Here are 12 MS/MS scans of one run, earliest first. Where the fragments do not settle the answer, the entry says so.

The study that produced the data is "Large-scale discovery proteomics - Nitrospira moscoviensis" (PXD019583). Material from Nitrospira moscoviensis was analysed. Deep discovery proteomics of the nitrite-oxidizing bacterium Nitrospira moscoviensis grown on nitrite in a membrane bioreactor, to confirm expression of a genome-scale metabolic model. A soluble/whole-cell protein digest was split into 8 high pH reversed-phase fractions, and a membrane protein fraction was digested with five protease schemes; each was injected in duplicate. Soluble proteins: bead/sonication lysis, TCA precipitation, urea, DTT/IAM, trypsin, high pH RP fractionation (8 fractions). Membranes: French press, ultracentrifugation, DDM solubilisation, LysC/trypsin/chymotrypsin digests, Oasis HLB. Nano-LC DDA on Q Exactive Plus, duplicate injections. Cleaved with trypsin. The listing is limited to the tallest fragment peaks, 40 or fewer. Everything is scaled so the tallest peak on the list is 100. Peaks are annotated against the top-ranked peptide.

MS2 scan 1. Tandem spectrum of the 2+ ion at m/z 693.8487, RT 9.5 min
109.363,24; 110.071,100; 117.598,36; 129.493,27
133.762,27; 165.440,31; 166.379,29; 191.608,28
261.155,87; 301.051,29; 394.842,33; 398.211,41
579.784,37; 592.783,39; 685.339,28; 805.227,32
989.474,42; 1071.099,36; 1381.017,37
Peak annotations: 261.155 (y3); 398.211 (y4); 989.474 (b9); 685.339 (parent-NH3++); 110.071 (immonium H)
Match: IDRDTSTISHGGK (60%)
Measured neutral mass: 1385.683 Da

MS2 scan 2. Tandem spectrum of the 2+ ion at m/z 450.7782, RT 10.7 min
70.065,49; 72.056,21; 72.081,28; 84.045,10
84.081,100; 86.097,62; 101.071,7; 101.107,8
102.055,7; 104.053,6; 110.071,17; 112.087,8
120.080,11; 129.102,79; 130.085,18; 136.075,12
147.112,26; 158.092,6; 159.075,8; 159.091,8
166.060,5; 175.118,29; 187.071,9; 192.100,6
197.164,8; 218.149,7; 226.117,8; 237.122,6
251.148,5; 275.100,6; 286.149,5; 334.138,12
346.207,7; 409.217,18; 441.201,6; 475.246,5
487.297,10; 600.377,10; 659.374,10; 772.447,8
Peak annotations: 147.112 (y1); 218.149 (y2); 346.207 (y4); 475.246 (y5); 659.374 (y7); 772.447 (y8); 129.102 (y1-H2O); 130.085 (y1-NH3); 101.107 (a1); 84.045 (immonium E-H2O); 84.081 (immonium K-NH3); 86.097 (immonium L/I); 102.055 (immonium E)
Match: KLALEGAAK (98%)
Mass error: -2.4 ppm; Source protein: histidine kinase (NITMOv2_0155, A0A0K2G6N8); Measured neutral mass: 899.542 Da

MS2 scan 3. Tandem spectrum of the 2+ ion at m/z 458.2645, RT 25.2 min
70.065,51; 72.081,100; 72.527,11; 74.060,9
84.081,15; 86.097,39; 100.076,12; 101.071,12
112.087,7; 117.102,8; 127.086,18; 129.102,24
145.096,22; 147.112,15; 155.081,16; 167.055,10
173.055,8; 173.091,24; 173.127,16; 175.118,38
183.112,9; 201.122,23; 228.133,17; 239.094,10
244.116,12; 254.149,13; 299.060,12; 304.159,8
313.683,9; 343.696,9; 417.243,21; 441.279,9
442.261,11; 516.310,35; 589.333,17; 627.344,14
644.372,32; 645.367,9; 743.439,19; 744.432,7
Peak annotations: 175.118 (y1); 304.159 (y2); 417.243 (y3); 516.310 (y4); 644.372 (y5); 743.439 (y6); 173.091 (b2); 627.344 (y5-NH3); 313.683 (y5-H2O++); 155.081 (b2-H2O); 254.149 (b3-H2O); 145.096 (a2); 173.127 (int. TV-CO); 183.112 (int. TV-H2O); 201.122 (int. TV); 228.133 (int. VQ); 72.081 (immonium V); 74.060 (immonium T); 86.097 (immonium L/I); 101.071 (immonium Q); 112.087 (immonium R-NH3)
Match: ATVQVLER (99%)
Mass error: -4.5 ppm; Source protein: Fe-S oxidoreductase (NITMOv2_3017, A0A0K2GEP5); Measured neutral mass: 914.514 Da

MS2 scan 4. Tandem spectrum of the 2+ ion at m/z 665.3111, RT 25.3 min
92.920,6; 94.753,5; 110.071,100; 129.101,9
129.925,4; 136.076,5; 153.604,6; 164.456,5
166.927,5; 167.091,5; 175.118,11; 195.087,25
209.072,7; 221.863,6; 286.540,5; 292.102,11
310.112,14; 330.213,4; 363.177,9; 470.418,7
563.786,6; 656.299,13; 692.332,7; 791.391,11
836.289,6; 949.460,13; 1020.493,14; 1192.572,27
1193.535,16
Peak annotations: 175.118 (y1); 363.177 (y3); 692.332 (y6); 791.391 (y7); 949.460 (y9); 1020.493 (y10); 1192.572 (y12); 195.087 (b2); 310.112 (b3); 292.102 (b3-H2O); 167.091 (a2); 656.299 (parent-H2O++); 110.071 (immonium H)
Match: HGDASAVTVEMGR (99%)
Mass error: -5.0 ppm; Source protein: Diaminopimelate epimerase (dapF, A0A0K2G7Y1); Measured neutral mass: 1328.608 Da

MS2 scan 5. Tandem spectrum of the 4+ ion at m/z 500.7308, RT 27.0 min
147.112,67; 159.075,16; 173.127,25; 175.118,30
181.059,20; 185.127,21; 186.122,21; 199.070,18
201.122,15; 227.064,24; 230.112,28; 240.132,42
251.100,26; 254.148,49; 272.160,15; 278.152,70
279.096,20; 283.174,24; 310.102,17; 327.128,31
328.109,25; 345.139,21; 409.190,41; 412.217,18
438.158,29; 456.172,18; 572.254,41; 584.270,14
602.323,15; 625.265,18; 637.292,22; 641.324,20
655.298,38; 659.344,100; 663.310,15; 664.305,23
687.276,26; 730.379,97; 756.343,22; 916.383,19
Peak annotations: 147.112 (y1); 278.152 (y2); 409.190 (y3); 572.254 (y4); 687.276 (y5); 916.383 (y8); 664.305 (y12++); 227.064 (b2-H2O); 328.109 (b3-H2O); 456.172 (b4-H2O); 655.298 (b6-H2O); 230.112 (int. TGA); 283.174 (int. PGK); 327.128 (int. DTQ-H2O); 345.139 (int. DTQ); 412.217 (int. PGKE)
Match: EDTQKAPGKETGADYMMK (90%)
Mass error: -4.3 ppm; Source protein: Penicillin-binding protein activator LpoB (NITMOv2_3177, A0A0K2GF46); Measured neutral mass: 1998.894 Da
Looks chimeric with: ASLAGANLER (2+, m/z 501.27): 159.075 (b2); 175.118 (y1); 272.160 (b3); 602.323 (y5); 659.344 (y6); 730.379 (y7)

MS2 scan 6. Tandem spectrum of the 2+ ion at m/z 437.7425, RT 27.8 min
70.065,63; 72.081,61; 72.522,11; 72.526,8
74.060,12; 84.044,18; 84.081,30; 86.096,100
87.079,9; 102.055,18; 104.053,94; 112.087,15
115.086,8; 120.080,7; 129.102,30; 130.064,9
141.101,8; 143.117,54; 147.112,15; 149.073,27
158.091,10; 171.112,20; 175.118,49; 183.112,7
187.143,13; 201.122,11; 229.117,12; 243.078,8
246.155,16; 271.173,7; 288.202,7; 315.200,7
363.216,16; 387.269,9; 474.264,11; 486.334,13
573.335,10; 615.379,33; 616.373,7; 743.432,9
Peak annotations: 175.118 (y1); 288.202 (y2); 387.269 (y3); 486.334 (y4); 615.379 (y5); 743.432 (y6); 158.091 (y1-NH3); 271.173 (y2-NH3); 363.216 (y6-H2O++); 243.078 (b2-NH3); 201.122 (int. EV-CO); 229.117 (int. EV); 72.081 (immonium V); 84.044 (immonium E-H2O); 86.096 (immonium L/I); 102.055 (immonium E); 104.053 (immonium M); 112.087 (immonium R-NH3)
Match: MQEVVLR (99%)
Mass error: -4.3 ppm; Source protein: Uncharacterized protein (NITMOv2_3785, A0A0K2GGW2); Measured neutral mass: 873.470 Da

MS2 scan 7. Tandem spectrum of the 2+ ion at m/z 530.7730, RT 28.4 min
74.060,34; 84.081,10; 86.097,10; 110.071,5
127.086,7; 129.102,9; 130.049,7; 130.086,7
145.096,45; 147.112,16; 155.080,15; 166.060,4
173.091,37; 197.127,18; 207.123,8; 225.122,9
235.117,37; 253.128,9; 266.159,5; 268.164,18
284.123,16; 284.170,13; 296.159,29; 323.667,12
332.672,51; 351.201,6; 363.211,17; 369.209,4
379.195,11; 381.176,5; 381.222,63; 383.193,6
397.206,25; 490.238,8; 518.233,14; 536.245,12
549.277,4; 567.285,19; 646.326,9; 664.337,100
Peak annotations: 147.112 (y1); 284.170 (y2); 381.222 (y3); 567.285 (y5); 664.337 (y6); 332.672 (y6++); 383.193 (y7++); 225.122 (b2); 296.159 (b3); 397.206 (b4); 129.102 (y1-H2O); 130.086 (y1-NH3); 266.159 (y2-H2O); 363.211 (y3-H2O); 549.277 (y5-H2O); 646.326 (y6-H2O); 323.667 (y6-H2O++); 379.195 (b4-H2O); 197.127 (a2); 268.164 (a3); 369.209 (a4); 127.086 (int. PG-CO); 145.096 (int. AT-CO); 155.080 (int. PG); 173.091 (int. AT); 207.123 (int. PH-CO); 235.117 (int. PH); 284.123 (int. PGE); 381.176 (int. PGEP); 518.233 (int. PGEPH); 74.060 (immonium T); 84.081 (immonium K-NH3); 86.097 (immonium L/I); 110.071 (immonium H)
Match: (pyro)-QLATPGEPHK (99%)
Mass error: -3.3 ppm; Source protein: DUF1579 domain-containing protein (NITMOv2_0449, A0A0K2G7H0); Measured neutral mass: 1059.531 Da

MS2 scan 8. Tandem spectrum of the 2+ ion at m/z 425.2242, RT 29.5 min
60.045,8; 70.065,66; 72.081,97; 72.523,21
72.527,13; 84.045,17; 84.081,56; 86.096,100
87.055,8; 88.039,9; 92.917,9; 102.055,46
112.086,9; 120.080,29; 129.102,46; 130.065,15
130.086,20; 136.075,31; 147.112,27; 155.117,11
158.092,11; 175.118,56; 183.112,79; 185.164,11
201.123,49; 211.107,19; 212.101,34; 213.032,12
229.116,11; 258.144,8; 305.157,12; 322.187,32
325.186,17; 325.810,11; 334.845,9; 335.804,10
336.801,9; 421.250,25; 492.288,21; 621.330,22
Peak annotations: 175.118 (y1); 322.187 (y2); 421.250 (y3); 492.288 (y4); 621.330 (y5); 229.116 (b2); 158.092 (y1-NH3); 305.157 (y2-NH3); 211.107 (b2-H2O); 102.055 (a1); 201.123 (a2); 72.081 (immonium V); 84.045 (immonium E-H2O); 112.086 (immonium R-NH3); 120.080 (immonium F)
Match: EVEAVFR (99%)
Mass error: -6.3 ppm; Source protein: Maltokinase (NITMOv2_3869, A0A0K2GH40); Measured neutral mass: 848.434 Da

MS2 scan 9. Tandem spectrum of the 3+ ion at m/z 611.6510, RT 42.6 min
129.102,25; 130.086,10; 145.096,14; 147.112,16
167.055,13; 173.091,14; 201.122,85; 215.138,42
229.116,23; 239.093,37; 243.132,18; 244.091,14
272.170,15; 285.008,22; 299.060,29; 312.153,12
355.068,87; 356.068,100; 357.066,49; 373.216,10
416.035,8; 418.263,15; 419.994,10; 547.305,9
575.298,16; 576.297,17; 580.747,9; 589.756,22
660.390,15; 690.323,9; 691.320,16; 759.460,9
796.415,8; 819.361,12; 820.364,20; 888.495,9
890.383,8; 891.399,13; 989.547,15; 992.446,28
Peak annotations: 147.112 (y1); 418.263 (y4); 547.305 (y5); 660.390 (y6); 759.460 (y7); 888.495 (y8); 989.547 (y9); 243.132 (b2); 129.102 (y1-H2O); 130.086 (y1-NH3); 201.122 (y4-NH3++); 215.138 (a2)
Match: LEDQETKTEVLETGIK (99%)
Mass error: -5.6 ppm; Source protein: ATP synthase subunit beta (atpD, A0A0K2G7Z8); Measured neutral mass: 1831.931 Da
Looks chimeric with: DITAEDAMTPR (2+, m/z 610.28): 229.116 (b2); 272.170 (y2); 373.216 (y3); 575.298 (y5); 690.323 (y6); 819.361 (y7)

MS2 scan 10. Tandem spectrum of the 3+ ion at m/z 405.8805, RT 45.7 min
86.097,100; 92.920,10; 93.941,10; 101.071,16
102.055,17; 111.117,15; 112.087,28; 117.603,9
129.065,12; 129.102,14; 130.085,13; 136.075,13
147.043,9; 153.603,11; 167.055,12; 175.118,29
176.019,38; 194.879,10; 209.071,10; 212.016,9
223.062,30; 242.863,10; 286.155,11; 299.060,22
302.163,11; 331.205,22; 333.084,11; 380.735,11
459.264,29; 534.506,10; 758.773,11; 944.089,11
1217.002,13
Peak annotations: 175.118 (y1); 331.205 (y3); 459.264 (y4); 86.097 (immonium L/I); 101.071 (immonium Q); 102.055 (immonium E); 112.087 (immonium R-NH3)
Match: TDLGQEIQGVR (90%)
Mass error: -4.8 ppm; Source protein: Uncharacterized protein (NITMOv2_4420, A0A0K2GIM0); Measured neutral mass: 1214.620 Da

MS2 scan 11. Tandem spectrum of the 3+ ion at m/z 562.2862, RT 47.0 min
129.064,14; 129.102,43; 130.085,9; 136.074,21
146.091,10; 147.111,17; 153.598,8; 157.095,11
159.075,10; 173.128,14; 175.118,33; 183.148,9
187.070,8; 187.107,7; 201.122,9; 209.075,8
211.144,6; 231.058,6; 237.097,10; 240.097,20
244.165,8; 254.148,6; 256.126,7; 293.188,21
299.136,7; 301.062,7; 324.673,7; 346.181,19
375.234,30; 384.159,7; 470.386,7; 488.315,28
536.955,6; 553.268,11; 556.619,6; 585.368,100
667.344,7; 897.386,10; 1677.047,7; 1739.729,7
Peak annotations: 175.118 (y1); 375.234 (y3); 488.315 (y4); 585.368 (y5); 293.188 (y5++); 240.097 (b2-NH3); 553.268 (b5-H2O); 897.386 (b8-NH3); 159.075 (int. GE-CO); 173.128 (int. LS-CO); 183.148 (int. PL-CO); 187.070 (int. GE); 201.122 (int. LS); 211.144 (int. PL); 231.058 (int. DD)
Match: QQGEKIDDADPLSLR (90%)
Mass error: -3.6 ppm; Source protein: Putative Peptidylprolyl isomerase (NITMOv2_4629, A0A0K2GJ80); Measured neutral mass: 1683.837 Da

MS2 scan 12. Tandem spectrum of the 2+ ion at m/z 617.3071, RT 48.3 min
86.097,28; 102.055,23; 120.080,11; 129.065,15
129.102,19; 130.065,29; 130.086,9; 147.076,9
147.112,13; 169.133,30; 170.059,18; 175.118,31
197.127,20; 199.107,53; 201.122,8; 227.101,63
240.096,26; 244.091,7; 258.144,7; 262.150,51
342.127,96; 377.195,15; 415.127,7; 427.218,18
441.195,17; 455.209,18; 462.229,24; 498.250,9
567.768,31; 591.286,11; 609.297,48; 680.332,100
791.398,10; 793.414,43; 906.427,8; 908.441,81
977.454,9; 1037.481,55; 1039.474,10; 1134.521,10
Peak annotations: 175.118 (y1); 262.150 (y2); 462.229 (y4); 609.297 (y5); 680.332 (y6); 793.414 (y7); 908.441 (y8); 1037.481 (y9); 567.768 (y10++); 197.127 (b2); 441.195 (b4); 591.286 (y5-H2O); 169.133 (a2); 199.107 (int. PE-CO); 227.101 (int. PE); 342.127 (int. PED); 455.209 (int. PEDI); 86.097 (immonium L/I); 102.055 (immonium E); 120.080 (immonium F)
Match: VPEDIAFAESR (99%)
Mass error: -3.3 ppm; Source protein: Urease subunit alpha (ureC, A0A0K2G9Q9); Measured neutral mass: 1232.600 Da